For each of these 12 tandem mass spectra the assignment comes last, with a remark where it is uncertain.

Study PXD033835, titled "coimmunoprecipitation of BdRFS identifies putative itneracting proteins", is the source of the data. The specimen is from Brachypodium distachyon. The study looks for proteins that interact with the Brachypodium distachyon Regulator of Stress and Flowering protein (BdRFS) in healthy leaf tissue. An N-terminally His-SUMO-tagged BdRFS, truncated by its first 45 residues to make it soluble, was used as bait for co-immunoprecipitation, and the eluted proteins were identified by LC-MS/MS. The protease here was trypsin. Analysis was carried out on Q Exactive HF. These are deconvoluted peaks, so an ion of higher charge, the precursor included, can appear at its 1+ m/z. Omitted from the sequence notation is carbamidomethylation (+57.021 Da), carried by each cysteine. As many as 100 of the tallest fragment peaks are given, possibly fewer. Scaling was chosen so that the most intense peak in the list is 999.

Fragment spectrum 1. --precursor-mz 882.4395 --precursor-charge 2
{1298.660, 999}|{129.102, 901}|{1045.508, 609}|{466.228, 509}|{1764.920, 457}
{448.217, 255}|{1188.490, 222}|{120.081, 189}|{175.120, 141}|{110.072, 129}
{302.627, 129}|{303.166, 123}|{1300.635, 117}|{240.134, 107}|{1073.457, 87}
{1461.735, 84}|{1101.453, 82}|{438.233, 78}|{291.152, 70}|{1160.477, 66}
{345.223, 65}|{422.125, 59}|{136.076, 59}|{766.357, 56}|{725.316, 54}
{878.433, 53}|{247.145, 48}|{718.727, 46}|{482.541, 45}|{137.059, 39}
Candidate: SSKYPGVPYTFFSQR
Match confidence: fairly confident
Monoisotopic mass: 1762.8679 Da; Intensity explained: 52%; Cleavages seen: 4 of 14; Source protein: Phospholipase D (LOC100826235, I1HCG5); Location: 165-179
Peak assignments: 175.120 [y1]; 1045.508 [y8]; 1298.660 [y11]; 1461.735 [y12]; 303.166 [b3]; 466.228 [b4]; 448.217 [b4-H2O]; 438.233 [a4]; 120.081 [imm(F)]; 136.076 [imm(Y)]

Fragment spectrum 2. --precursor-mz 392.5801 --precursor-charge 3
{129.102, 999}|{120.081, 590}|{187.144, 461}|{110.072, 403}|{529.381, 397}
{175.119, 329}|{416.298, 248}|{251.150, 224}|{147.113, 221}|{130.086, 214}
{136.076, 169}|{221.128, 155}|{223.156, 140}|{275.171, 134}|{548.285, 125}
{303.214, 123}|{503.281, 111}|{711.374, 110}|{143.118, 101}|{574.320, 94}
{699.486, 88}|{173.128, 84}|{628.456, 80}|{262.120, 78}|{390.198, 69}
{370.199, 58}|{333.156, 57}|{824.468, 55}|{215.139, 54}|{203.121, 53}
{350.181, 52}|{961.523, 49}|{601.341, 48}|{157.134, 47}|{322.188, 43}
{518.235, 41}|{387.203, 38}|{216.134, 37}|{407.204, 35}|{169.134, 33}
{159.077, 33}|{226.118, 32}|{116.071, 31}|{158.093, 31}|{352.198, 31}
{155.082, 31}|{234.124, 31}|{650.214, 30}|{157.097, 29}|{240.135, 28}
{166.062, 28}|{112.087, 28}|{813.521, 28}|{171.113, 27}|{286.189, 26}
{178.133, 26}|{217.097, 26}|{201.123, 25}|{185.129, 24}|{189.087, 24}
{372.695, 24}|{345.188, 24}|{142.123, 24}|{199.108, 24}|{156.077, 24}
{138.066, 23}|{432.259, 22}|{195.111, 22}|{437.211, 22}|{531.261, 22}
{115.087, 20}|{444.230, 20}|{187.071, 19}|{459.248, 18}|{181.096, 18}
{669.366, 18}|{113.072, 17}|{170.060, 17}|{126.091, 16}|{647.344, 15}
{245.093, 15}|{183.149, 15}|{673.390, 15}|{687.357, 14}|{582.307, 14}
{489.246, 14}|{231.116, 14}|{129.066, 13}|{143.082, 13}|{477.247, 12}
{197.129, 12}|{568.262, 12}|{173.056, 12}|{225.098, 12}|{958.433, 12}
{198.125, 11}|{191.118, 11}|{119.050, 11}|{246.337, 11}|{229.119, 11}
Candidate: SKFNAVILKR
Match confidence: confident
Monoisotopic mass: 1174.7186 Da; Intensity explained: 30%; Cleavages seen: 8 of 9; Source protein: Large ribosomal subunit protein uL15/eL18 domain-containing protein (LOC100840309, I1HLM5); Location: 42-51
Peak assignments: 175.119 [y1]; 303.214 [y2]; 416.298 [y3]; 529.381 [y4]; 628.456 [y5]; 699.486 [y6]; 813.521 [y7]; 216.134 [b2]; 477.247 [b4]; 548.285 [b5]; 647.344 [b6]; 158.093 [y1-NH3]; 286.189 [y2-NH3]; 198.125 [b2-H2O]; 199.108 [b2-NH3]; 345.188 [b3-H2O]; 531.261 [b5-NH3]; 333.156 [internal FNA]; 112.087 [imm(R-NH3)]; 120.081 [imm(F)]

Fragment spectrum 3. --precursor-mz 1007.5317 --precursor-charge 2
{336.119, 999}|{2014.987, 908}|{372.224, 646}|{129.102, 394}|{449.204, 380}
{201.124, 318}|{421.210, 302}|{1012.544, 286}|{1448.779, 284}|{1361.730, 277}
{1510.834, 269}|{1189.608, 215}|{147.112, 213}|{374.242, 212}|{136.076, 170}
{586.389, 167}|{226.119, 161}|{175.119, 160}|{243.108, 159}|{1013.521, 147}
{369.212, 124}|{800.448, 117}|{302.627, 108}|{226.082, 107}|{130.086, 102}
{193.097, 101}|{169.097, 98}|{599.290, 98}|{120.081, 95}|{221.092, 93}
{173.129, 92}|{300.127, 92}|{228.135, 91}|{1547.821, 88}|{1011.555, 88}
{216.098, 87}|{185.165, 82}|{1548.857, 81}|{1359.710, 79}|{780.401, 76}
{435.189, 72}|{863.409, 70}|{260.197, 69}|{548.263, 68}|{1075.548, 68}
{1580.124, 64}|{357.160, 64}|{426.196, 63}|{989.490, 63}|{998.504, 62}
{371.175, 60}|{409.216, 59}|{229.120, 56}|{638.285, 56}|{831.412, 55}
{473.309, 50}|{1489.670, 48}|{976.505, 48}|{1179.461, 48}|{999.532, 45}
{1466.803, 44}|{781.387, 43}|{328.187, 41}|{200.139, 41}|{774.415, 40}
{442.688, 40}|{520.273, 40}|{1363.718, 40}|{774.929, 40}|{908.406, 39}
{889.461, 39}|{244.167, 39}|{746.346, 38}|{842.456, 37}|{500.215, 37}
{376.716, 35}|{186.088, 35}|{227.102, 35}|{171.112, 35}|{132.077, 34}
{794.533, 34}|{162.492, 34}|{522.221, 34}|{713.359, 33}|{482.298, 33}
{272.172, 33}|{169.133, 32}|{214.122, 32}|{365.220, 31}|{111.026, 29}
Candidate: GYDIVSGGTDNHLVLVNLK
Match confidence: confident
Monoisotopic mass: 2013.0531 Da; Intensity explained: 36%; Cleavages seen: 9 of 18; Source protein: Serine hydroxymethyltransferase (LOC100843106, I1GNI8); Location: 370-388
Peak assignments: 147.112 [y1]; 260.197 [y2]; 374.242 [y3]; 473.309 [y4]; 586.389 [y5]; 1466.803 [y14]; 221.092 [b2]; 336.119 [b3]; 449.204 [b4]; 548.263 [b5]; 129.102 [y1-H2O]; 130.086 [y1-NH3]; 1448.779 [y14-H2O]; 1548.857 [y15-NH3]; 774.929 [y15-NH3++]; 193.097 [a2]; 421.210 [a4]; 216.098 [internal GGT]; 328.187 [internal DIV]; 136.076 [imm(Y)]

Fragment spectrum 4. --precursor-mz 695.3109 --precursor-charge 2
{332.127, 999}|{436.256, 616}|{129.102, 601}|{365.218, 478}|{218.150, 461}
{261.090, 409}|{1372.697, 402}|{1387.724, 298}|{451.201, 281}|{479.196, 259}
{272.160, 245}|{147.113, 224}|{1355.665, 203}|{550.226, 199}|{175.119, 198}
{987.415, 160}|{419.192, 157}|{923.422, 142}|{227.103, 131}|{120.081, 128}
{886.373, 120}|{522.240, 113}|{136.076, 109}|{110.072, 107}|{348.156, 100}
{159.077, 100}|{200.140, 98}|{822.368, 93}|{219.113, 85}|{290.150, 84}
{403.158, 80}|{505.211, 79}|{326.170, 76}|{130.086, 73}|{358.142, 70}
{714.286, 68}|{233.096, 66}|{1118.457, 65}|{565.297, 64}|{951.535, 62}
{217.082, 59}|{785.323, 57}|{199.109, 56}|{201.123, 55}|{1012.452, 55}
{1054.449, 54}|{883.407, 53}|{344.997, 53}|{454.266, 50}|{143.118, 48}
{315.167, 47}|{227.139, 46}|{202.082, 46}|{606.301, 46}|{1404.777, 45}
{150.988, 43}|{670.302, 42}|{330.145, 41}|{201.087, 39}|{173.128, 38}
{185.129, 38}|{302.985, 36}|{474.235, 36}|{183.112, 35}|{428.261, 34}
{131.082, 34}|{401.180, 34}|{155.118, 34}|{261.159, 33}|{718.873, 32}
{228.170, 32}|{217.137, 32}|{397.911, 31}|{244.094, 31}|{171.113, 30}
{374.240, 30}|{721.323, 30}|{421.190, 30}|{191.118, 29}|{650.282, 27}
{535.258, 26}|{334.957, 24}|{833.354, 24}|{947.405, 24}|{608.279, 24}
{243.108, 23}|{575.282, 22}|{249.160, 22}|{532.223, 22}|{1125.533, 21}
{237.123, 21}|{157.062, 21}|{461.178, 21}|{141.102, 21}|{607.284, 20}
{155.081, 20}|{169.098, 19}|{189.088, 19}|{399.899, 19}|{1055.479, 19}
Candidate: SALMTTAYNM(ox)DR
Match confidence: fairly confident
Monoisotopic mass: 1388.6064 Da; Intensity explained: 15%; Cleavages seen: 8 of 11; Source protein: Subtilisin-like protease (BRADI_2g51440v3, A0A0Q3N0I0); Location: 576-587
Peak assignments: 175.119 [y1]; 290.150 [y2]; 714.286 [y5]; 785.323 [y6]; 886.373 [y7]; 987.415 [y8]; 1118.457 [y9]; 159.077 [b2]; 272.160 [b3]; 721.323 [y6-CH4SO]; 822.368 [y7-CH4SO]; 923.422 [y8-CH4SO]; 131.082 [a2]; 136.076 [imm(Y)]

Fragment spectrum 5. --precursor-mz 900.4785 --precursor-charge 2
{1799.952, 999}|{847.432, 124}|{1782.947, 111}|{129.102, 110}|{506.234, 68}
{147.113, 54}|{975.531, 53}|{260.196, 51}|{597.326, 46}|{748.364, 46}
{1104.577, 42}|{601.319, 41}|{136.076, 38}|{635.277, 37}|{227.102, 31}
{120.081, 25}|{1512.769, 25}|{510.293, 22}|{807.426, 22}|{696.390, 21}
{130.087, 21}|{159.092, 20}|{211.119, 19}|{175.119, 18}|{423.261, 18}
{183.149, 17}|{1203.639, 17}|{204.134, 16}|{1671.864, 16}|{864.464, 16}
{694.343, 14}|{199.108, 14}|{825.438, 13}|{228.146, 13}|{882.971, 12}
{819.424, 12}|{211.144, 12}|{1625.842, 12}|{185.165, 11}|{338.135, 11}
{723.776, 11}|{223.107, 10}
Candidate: ARYDEIVKEVSSYLK
Match confidence: confident
Monoisotopic mass: 1798.9465 Da; Intensity explained: 81%; Cleavages seen: 12 of 14
Peak assignments: 147.113 [y1]; 260.196 [y2]; 423.261 [y3]; 510.293 [y4]; 597.326 [y5]; 696.390 [y6]; 825.438 [y7]; 228.146 [b2]; 506.234 [b4]; 635.277 [b5]; 748.364 [b6]; 847.432 [b7]; 975.531 [b8]; 1104.577 [b9]; 1203.639 [b10]; 129.102 [y1-H2O]; 130.087 [y1-NH3]; 807.426 [y7-H2O]; 211.119 [b2-NH3]; 1799.952 [parent]; 338.135 [internal SSY]; 136.076 [imm(Y)]

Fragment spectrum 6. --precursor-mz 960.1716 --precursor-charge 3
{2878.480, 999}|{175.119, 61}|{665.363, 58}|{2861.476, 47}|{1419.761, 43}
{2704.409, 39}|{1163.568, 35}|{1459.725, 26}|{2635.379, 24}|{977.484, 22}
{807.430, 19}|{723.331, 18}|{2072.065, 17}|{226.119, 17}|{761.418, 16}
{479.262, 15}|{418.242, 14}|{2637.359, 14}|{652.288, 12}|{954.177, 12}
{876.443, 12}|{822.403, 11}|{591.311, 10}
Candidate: LEGEREITLGFVDLLRDDFIEKDR
Match confidence: tentative
Peak assignments: 175.119 [y1]; 418.242 [y3]; 807.430 [y6]; 1419.761 [y11]; 2072.065 [b18]; 2704.409 [b23]; 954.177 [parent-H2O+++]; 2878.480 [parent]

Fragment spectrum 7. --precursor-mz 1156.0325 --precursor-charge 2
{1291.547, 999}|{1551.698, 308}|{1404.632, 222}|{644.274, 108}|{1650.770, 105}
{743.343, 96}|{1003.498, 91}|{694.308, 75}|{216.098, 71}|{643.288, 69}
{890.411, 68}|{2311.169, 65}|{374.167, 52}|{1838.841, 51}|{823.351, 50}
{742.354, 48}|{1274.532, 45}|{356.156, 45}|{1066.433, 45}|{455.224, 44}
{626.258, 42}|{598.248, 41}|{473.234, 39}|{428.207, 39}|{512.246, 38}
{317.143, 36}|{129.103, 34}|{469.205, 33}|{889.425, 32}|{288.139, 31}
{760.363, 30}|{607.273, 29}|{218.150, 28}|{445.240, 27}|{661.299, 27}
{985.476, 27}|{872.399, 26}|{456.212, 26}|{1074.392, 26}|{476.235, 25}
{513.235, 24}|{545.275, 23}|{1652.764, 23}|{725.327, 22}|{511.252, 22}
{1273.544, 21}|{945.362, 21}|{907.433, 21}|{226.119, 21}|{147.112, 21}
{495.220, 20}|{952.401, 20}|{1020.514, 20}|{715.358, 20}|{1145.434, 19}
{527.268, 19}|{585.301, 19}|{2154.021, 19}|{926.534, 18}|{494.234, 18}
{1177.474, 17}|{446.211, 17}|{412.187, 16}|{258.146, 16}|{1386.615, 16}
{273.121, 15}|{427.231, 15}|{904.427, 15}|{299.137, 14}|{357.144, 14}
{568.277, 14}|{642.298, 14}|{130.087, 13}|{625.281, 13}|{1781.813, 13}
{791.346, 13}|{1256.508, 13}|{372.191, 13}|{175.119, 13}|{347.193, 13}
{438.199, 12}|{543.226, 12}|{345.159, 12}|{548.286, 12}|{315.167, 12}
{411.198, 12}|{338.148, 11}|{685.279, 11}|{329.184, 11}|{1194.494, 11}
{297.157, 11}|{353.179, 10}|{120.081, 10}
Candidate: TNTGVGMVFLPQNEESMEEAK
Match confidence: confident
Monoisotopic mass: 2310.0508 Da; Intensity explained: 83%; Cleavages seen: 19 of 20; Source protein: glutamate synthase (ferredoxin) (LOC100827937, I1GRK9); Location: 159-179
Peak assignments: 147.112 [y1]; 218.150 [y2]; 347.193 [y3]; 476.235 [y4]; 607.273 [y5]; 694.308 [y6]; 823.351 [y7]; 952.401 [y8]; 1066.433 [y9]; 1194.494 [y10]; 1291.547 [y11]; 1404.632 [y12]; 1551.698 [y13]; 1650.770 [y14]; 1781.813 [y15]; 1838.841 [y16]; 216.098 [b2]; 317.143 [b3]; 374.167 [b4]; 473.234 [b5]; 661.299 [b7]; 760.363 [b8]; 907.433 [b9]; 1020.514 [b10]; 129.103 [y1-H2O]; 130.087 [y1-NH3]; 329.184 [y3-H2O]; 1177.474 [y10-NH3]; 1273.544 [y11-H2O]; 1274.532 [y11-NH3]; 1386.615 [y12-H2O]; 299.137 [b3-H2O]; 356.156 [b4-H2O]; 357.144 [b4-NH3]; 455.224 [b5-H2O]; 456.212 [b5-NH3]; 512.246 [b6-H2O]; 513.235 [b6-NH3]; 643.288 [b7-H2O]; 644.274 [b7-NH3]; 742.354 [b8-H2O]; 743.343 [b8-NH3]; 889.425 [b9-H2O]; 890.411 [b9-NH3]; 1003.498 [b10-NH3]; 445.240 [a5]; 226.119 [internal PQ]; 258.146 [internal TGV]; 273.121 [internal NTG]; 288.139 [internal VGM]; 315.167 [internal TGVG]; 345.159 [internal GVGM]; 372.191 [internal NTGV]; 469.205 [internal PQNE]; 598.248 [internal PQNEE]; 685.279 [internal PQNEES]; 120.081 [imm(F)]

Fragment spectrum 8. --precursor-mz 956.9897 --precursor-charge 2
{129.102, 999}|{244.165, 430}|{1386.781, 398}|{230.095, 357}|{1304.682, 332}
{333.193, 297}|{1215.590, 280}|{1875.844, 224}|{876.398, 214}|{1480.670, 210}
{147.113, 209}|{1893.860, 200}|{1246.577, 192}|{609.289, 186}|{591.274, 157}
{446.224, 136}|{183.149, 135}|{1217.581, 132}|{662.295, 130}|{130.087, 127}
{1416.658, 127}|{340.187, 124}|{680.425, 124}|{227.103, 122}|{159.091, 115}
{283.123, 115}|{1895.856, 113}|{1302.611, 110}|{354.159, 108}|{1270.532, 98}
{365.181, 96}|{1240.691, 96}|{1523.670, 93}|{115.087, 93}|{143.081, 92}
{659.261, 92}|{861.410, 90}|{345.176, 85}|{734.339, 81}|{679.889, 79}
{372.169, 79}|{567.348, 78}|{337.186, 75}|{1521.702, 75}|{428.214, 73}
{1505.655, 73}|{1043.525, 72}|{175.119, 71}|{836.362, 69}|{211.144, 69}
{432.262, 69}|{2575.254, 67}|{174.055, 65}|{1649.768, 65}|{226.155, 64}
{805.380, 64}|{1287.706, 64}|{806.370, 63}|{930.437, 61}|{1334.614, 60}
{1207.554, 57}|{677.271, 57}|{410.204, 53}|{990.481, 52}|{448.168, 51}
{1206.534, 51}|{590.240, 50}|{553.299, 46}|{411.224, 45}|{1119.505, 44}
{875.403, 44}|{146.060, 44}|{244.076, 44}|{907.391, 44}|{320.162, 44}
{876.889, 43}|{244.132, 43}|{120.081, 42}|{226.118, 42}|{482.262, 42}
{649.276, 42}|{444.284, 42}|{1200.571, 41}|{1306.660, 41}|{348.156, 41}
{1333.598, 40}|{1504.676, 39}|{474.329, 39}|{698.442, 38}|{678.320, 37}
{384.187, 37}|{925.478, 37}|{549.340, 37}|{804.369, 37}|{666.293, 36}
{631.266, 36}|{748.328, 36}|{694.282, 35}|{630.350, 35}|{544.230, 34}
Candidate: TDKTYPAGFM(ox)DIISIPK
Match confidence: fairly confident
Monoisotopic mass: 1911.9652 Da; Intensity explained: 28%; Cleavages seen: 6 of 16; Source protein: 40S ribosomal protein S4 (LOC100846406, I1HLR2); Location: 78-94
Peak assignments: 147.113 [y1]; 244.165 [y2]; 444.284 [y4]; 1304.682 [y12]; 345.176 [b3]; 446.224 [b4]; 609.289 [b5]; 129.102 [y1-H2O]; 130.087 [y1-NH3]; 226.155 [y2-H2O]; 1240.691 [y12-CH4SO]; 428.214 [b4-H2O]; 591.274 [b5-H2O]; 120.081 [imm(F)]

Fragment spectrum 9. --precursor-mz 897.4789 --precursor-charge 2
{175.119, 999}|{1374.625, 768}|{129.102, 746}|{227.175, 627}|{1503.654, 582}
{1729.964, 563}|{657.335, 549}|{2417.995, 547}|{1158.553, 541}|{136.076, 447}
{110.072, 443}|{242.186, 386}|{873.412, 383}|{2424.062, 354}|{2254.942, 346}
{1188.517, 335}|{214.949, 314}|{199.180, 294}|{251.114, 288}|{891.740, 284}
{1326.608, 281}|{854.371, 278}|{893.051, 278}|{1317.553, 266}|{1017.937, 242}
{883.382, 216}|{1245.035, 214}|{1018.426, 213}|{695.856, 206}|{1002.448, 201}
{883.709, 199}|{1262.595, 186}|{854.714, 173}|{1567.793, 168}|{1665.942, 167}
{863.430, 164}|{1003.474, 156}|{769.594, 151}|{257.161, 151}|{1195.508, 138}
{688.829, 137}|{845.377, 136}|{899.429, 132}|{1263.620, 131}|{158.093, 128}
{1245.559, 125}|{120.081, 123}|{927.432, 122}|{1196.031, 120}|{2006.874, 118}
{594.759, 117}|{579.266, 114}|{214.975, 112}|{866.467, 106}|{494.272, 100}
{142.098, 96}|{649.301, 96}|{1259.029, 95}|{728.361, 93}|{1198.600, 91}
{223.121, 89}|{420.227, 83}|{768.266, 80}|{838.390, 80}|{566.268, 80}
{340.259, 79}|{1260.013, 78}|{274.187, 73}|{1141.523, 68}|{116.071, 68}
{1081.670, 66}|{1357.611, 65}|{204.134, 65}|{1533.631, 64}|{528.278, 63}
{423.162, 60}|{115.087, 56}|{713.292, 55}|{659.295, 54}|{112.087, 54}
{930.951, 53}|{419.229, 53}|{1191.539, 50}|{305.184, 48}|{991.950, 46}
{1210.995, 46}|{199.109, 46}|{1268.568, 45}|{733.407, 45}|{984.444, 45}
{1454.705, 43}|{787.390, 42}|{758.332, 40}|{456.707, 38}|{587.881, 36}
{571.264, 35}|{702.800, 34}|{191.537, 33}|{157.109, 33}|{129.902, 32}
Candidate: ILLKGDNITLM(ox)M(ox)NTGK
Match confidence: fairly confident
Monoisotopic mass: 1792.9427 Da; Intensity explained: 16%; Cleavages seen: 9 of 15
Peak assignments: 204.134 [y2]; 305.184 [y3]; 419.229 [y4]; 566.268 [y5]; 713.292 [y6]; 927.432 [y8]; 1326.608 [y12]; 1454.705 [y13]; 1567.793 [y14]; 227.175 [b2]; 340.259 [b3]; 1081.670 [b10]; 129.102 [y1-H2O]; 649.301 [y6-CH4SO]; 863.430 [y8-CH4SO]; 787.390 [b14-NH3++]; 199.180 [a2]

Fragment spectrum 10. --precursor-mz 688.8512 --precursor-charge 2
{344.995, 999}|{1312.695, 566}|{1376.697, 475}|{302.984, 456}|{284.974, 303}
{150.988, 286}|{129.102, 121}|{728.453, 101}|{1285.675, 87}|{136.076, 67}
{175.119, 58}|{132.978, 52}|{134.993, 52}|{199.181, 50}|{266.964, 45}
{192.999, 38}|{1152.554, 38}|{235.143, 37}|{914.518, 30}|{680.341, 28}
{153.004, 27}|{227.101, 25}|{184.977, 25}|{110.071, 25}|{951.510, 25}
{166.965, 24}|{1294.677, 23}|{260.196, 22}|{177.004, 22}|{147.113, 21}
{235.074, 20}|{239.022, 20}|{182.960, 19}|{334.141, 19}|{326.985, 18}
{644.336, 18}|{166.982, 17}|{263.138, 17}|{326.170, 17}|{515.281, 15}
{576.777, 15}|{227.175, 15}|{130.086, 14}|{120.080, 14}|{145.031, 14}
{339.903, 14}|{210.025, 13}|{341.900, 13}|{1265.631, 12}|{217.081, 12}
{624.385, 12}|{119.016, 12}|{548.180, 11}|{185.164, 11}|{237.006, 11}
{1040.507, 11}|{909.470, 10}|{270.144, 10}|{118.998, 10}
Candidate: M(ox)SVEADINGLRR
Match confidence: fairly confident
Monoisotopic mass: 1375.6878 Da; Intensity explained: 16%; Cleavages seen: 5 of 11; Source protein: Keratin, type I cytoskeletal 14 (KRT14, P02533); Location: 212-223
Peak assignments: 175.119 [y1]; 728.453 [y6]; 914.518 [y8]; 235.074 [b2]; 334.141 [b3]; 270.144 [b3-CH4SO]; 680.341 [parent-NH3++]; 1376.697 [parent]

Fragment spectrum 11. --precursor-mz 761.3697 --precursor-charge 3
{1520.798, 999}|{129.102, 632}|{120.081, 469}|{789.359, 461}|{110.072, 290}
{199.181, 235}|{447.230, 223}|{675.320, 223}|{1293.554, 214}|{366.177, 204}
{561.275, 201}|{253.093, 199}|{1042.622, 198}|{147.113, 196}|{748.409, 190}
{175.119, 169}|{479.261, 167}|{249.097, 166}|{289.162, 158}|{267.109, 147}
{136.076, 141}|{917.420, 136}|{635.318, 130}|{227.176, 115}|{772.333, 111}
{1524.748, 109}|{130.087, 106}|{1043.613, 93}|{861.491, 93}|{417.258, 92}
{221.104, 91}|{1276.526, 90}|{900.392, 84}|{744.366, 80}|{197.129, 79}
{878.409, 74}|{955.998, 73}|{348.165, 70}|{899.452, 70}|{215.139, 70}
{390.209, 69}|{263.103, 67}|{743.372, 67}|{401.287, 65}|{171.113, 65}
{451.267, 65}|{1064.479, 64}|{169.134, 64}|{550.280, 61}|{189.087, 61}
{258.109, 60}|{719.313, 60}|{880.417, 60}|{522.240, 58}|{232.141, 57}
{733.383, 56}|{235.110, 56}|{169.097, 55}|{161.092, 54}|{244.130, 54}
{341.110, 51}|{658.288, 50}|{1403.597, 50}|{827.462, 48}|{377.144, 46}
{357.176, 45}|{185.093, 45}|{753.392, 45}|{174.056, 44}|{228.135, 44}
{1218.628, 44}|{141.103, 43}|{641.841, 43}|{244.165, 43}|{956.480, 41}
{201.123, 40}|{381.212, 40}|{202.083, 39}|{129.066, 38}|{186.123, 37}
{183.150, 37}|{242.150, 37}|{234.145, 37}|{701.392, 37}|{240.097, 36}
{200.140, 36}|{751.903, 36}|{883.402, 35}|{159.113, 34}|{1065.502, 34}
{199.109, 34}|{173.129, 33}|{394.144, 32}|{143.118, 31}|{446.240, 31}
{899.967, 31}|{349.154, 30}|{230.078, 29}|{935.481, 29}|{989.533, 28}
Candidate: IIKDFMIQGGDFQNNNGTGGR
Match confidence: confident
Monoisotopic mass: 2281.0910 Da; Intensity explained: 36%; Cleavages seen: 14 of 20; Source protein: Peptidyl-prolyl cis-trans isomerase (LOC100838780, I1HEN6); Location: 126-146
Peak assignments: 175.119 [y1]; 232.141 [y2]; 289.162 [y3]; 390.209 [y4]; 447.230 [y5]; 561.275 [y6]; 675.320 [y7]; 789.359 [y8]; 917.420 [y9]; 1064.479 [y10]; 1293.554 [y13]; 227.176 [b2]; 748.409 [b6]; 861.491 [b7]; 1218.628 [b11]; 658.288 [y7-NH3]; 772.333 [y8-NH3]; 900.392 [y9-NH3]; 1276.526 [y13-NH3]; 1403.597 [y14-H2O]; 169.134 [b3-H2O++]; 199.181 [a2]; 230.078 [internal GGD]; 377.144 [internal GGDF]; 394.144 [internal DFM]; 522.240 [internal KDFM]; 120.081 [imm(F)]

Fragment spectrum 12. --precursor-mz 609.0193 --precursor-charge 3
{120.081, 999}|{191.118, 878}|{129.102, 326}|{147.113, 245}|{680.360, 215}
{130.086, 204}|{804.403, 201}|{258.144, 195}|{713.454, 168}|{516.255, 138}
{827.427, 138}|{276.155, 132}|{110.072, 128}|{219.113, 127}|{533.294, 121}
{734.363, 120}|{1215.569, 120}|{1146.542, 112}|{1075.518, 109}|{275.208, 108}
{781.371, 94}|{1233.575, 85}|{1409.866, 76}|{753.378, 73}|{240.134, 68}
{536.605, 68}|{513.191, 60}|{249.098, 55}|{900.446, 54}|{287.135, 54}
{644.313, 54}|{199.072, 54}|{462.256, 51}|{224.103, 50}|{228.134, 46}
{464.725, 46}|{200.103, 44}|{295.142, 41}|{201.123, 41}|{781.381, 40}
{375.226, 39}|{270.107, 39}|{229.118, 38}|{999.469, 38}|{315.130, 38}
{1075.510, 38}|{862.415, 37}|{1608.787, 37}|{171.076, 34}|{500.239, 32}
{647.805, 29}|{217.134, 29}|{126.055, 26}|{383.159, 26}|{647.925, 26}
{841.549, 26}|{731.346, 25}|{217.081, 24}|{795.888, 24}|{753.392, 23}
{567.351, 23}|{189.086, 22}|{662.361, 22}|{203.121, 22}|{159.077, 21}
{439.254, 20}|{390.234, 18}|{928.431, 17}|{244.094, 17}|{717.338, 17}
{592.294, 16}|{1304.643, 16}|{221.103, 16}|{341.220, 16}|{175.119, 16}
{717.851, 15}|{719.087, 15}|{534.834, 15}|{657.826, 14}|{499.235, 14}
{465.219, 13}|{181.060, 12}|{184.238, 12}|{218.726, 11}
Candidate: ESAQDILNLKPLIDKK
Match confidence: confident
Monoisotopic mass: 1824.0357 Da; Intensity explained: 20%; Cleavages seen: 8 of 15; Source protein: Uncharacterized protein (BRADI_1g25430v3, A0A2K2DL14); Location: 174-189
Peak assignments: 147.113 [y1]; 275.208 [y2]; 390.234 [y3]; 713.454 [y6]; 841.549 [y7]; 647.925 [y11++]; 1409.866 [y12]; 217.081 [b2]; 129.102 [y1-H2O]; 130.086 [y1-NH3]; 199.072 [b2-H2O]; 270.107 [b3-H2O]; 513.191 [b5-H2O]; 189.086 [a2]